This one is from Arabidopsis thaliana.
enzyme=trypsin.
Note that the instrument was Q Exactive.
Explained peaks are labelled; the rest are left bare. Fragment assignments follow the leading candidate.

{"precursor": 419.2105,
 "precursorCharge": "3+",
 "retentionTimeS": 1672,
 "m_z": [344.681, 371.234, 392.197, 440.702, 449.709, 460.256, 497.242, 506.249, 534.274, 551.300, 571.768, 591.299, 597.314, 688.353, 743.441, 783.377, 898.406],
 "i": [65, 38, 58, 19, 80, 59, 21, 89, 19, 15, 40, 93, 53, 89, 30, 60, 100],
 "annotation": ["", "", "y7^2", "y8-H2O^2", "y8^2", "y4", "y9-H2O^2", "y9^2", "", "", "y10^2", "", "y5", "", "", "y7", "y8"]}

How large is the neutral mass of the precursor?
1254.610 Da, which is the difference m/z − 1.00728 multiplied by 3.

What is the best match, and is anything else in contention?
IMLDGEHGIDR (prob. 99%)

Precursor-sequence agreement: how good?
Expected m/z 419.2082; deviation +5.6 ppm.

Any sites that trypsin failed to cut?
Count: 0.